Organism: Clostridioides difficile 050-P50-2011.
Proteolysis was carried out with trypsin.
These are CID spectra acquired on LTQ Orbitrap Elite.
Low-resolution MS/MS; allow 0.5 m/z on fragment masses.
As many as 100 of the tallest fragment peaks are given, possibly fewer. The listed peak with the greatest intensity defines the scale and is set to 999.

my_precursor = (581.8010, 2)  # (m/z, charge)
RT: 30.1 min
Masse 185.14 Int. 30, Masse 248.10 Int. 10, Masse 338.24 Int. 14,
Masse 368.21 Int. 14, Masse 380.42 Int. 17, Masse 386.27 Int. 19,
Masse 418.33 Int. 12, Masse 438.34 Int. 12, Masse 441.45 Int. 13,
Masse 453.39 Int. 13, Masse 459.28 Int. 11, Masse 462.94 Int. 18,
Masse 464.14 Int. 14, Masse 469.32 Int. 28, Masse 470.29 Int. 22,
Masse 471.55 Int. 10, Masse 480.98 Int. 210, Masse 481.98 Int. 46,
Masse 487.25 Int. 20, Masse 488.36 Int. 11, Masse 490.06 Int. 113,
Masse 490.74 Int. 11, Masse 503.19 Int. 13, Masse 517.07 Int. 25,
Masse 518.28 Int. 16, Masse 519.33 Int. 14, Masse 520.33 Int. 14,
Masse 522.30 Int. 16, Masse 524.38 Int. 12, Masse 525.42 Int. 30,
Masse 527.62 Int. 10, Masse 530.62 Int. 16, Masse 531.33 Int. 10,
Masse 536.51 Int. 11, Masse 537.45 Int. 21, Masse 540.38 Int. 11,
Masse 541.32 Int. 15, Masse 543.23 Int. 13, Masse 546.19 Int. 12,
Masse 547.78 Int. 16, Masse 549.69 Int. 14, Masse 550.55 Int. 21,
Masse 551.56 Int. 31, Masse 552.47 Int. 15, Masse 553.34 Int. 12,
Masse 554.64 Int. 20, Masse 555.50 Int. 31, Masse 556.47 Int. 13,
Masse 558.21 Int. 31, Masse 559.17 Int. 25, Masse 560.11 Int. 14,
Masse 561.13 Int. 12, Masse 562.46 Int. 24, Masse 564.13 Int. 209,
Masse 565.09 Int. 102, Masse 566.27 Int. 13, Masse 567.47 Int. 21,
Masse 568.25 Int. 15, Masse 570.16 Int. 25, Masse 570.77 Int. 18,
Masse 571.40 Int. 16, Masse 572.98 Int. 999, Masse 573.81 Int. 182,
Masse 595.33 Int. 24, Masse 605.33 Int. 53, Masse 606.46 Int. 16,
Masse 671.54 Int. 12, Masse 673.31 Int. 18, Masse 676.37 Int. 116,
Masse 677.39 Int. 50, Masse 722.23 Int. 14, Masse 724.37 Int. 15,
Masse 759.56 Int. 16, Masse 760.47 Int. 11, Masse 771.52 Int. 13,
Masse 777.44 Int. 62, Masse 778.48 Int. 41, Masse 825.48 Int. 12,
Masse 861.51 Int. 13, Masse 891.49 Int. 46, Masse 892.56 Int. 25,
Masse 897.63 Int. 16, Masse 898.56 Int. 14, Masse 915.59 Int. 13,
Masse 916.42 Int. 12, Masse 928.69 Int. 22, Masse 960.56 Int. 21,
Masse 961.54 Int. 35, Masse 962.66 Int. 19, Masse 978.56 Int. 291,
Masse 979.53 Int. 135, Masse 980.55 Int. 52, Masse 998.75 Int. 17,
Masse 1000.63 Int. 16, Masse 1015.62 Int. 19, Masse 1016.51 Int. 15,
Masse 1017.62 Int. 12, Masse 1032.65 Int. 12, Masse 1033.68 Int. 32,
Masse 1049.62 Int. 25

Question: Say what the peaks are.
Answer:
b2: 185.14
b5-H2O: 469.32
y9-H2O^2+: 480.98
b5: 487.25
y9^2+: 490.06
y10^2+: 525.42
b6: 558.21
prec-H2O^2+: 572.98
y5: 605.33
y5 M+1: 606.46
y6: 676.37
y6 M+1: 677.39
y7: 777.44
y8: 891.49
y8 M+1: 892.56
y9-H2O: 960.56
y9-NH3: 961.54
y9-NH3 M+1: 962.66
y9: 978.56
y9 M+1: 979.53
y10: 1049.62

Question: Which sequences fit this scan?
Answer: LASNTADELTK (99%)

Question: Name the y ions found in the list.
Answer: y5, y6, y7, y8, y9 and y10.

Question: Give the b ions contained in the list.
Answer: b2, b5 and b6.